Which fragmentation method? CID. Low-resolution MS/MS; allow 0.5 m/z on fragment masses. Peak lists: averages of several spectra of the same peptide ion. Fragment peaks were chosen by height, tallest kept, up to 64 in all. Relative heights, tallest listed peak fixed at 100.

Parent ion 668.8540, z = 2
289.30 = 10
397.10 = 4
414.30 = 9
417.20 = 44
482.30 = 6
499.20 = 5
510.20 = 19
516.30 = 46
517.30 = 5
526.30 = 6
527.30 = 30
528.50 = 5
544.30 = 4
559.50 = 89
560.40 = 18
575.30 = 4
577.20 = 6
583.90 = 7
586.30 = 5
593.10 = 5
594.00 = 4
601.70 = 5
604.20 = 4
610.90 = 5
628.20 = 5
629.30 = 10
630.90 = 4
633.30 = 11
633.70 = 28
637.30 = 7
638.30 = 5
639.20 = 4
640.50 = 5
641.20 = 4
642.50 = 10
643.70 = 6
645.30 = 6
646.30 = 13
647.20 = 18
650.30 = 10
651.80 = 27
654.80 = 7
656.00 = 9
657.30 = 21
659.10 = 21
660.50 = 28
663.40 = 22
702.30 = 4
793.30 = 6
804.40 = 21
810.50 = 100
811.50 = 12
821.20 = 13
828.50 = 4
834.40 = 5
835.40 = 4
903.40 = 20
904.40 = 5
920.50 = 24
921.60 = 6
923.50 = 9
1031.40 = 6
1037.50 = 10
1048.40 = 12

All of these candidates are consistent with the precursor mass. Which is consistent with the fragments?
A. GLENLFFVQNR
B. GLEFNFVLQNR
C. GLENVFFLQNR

Selected: A, GLENLFFVQNR.

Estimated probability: 0.99
Fragment annotation:
289.30,y2
397.10,b4-NH3
414.30,b4
417.20,y3
510.20,b5-NH3
516.30,y4
517.30,y4 iso1
527.30,b5
583.90,y9²⁺
640.50,y10²⁺
646.30,y5-NH3
657.30,b6-NH3
663.40,y5
804.40,b7-NH3
810.50,y6
811.50,y6 iso1
903.40,b8-NH3
904.40,b8-NH3 iso1
920.50,b8
921.60,b8 iso1
923.50,y7
1037.50,y8